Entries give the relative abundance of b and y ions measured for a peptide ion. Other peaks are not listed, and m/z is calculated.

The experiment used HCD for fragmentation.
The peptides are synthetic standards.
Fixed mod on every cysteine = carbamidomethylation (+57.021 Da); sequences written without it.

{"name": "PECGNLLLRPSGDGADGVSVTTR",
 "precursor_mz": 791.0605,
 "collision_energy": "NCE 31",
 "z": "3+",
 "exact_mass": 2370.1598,
 "mass_to_charge": [175.12, 227.10, 377.21, 387.13, 444.15, 476.28, 527.28, 558.20, 563.31, 619.32, 659.82, 662.38, 671.28, 705.35, 719.40, 733.86, 737.87, 769.38, 784.37, 794.41, 826.89, 834.43, 850.95, 855.40, 897.45, 905.47, 907.49, 948.45, 962.49, 964.51, 993.02, 1053.55, 1073.04, 1077.52, 1134.54, 1137.56, 1221.57, 1318.62],
 "i": [100, 600, 26, 209, 43, 27, 96, 63, 163, 10, 76, 18, 98, 76, 433, 18, 285, 38, 35, 330, 54, 105, 424, 16, 17, 26, 242, 12, 249, 155, 442, 36, 1000, 15, 27, 411, 15, 130],
 "assignment": ["y1", "b2", "y3", "b3", "b4", "y4", "b9++", "b5", "y5", "b11++", "y14++", "y6", "b6", "b13++", "y7", "b14++", "y15++", "b15++", "b7", "y16++", "b16++", "y8", "y17++", "b17++", "b8", "y9", "y18++", "b19++", "y10", "y19++", "y20++", "b9", "y21++", "y11", "y12", "y22++", "y13", "y14"]}

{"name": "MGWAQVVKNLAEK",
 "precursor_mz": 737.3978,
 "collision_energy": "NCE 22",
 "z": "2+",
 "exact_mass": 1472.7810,
 "mass_to_charge": [147.11, 276.16, 347.19, 375.15, 446.19, 550.33, 574.24, 574.32, 643.37, 664.34, 671.88, 673.31, 702.41, 772.38, 801.48, 1028.61, 1099.65, 1127.60, 1198.64, 1327.68],
 "i": [789, 749, 485, 381, 386, 941, 306, 444, 809, 433, 453, 797, 704, 733, 1000, 664, 344, 179, 500, 620],
 "assignment": ["y1", "y2", "y3", "b3", "b4", "y10++", "b5", "y5", "y11++", "b12++", "y12++", "b6", "y6", "b7", "y7", "y9", "y10", "b10", "b11", "b12"]}

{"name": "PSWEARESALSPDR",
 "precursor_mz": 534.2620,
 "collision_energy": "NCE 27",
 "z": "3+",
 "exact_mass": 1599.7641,
 "mass_to_charge": [175.12, 185.09, 194.10, 237.62, 294.16, 371.17, 373.20, 387.20, 428.70, 472.22, 474.23, 500.21, 507.74, 515.77, 551.29, 564.28, 587.31, 607.79, 615.81, 658.35, 708.85, 745.38, 752.36, 1014.46],
 "i": [134, 247, 11, 18, 19, 16, 24, 76, 21, 73, 147, 64, 72, 20, 240, 87, 98, 58, 244, 47, 799, 41, 1000, 38],
 "assignment": ["y1", "b2", "y3++", "y4++", "y5++", "b3", "y7++", "y3", "b7++", "b8++", "y4", "b4", "b9++", "y9++", "y10++", "b10++", "y5", "b11++", "y11++", "y6", "y12++", "y7", "y13++", "b9"]}

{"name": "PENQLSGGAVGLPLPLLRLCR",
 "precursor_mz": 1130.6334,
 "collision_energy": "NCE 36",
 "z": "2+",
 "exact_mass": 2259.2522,
 "mass_to_charge": [175.12, 227.10, 341.15, 448.23, 469.20, 582.29, 669.32, 796.48, 839.99, 854.40, 927.56, 953.47, 960.56, 1010.49, 1017.59, 1082.11, 1123.57, 1137.69, 1307.80],
 "i": [414, 491, 591, 228, 889, 315, 106, 179, 154, 171, 111, 146, 161, 88, 1000, 111, 138, 339, 165],
 "assignment": ["y1", "b2", "b3", "y3", "b4", "b5", "b6", "y15++", "y16++", "b9", "y7", "b10", "y18++", "b11", "y19++", "y20++", "b12", "y9", "y11"]}

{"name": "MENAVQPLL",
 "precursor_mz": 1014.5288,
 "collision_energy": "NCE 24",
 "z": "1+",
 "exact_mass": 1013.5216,
 "mass_to_charge": [245.19, 261.09, 342.24, 375.13, 446.17, 470.30, 545.24, 569.37, 640.40, 673.30, 754.45, 770.35, 883.43],
 "i": [58, 19, 193, 62, 289, 477, 481, 31, 16, 1000, 27, 51, 172],
 "assignment": ["y2", "b2", "y3", "b3", "b4", "y4", "b5", "y5", "y6", "b6", "y7", "b7", "b8"]}

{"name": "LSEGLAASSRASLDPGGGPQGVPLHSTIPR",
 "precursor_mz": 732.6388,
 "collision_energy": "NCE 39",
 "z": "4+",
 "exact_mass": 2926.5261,
 "mass_to_charge": [175.12, 201.12, 272.17, 355.70, 385.26, 387.19, 412.24, 460.77, 486.30, 486.76, 500.27, 510.30, 523.95, 538.81, 573.34, 622.34, 642.35, 651.37, 679.88, 708.39, 710.39, 729.38, 736.90, 785.43, 786.42, 823.48, 920.53, 972.51, 1019.60, 1076.62, 1130.58, 1179.12, 1204.68, 1214.64, 1299.69, 1301.73, 1358.69, 1415.78, 1455.74, 1472.80, 1569.85],
 "i": [47, 113, 151, 150, 33, 61, 29, 118, 64, 6, 28, 10, 15, 8, 241, 64, 6, 43, 10, 8, 165, 9, 11, 55, 24, 57, 1000, 48, 34, 132, 13, 7, 30, 7, 9, 22, 55, 11, 5, 12, 17],
 "assignment": ["y1", "b2", "y2", "y6++", "y3", "b4", "y7++", "y8++", "y4", "b10++", "b5", "y9++", "y16+++", "y10++", "y5", "b13++", "b7", "y12++", "y13++", "y14++", "y6", "b8", "y15++", "y16++", "y24+++", "y7", "y8", "b10", "y9", "y10", "b12", "y24++", "y11", "y25++", "y27++", "y12", "b14", "y14", "b15", "y15", "y16"]}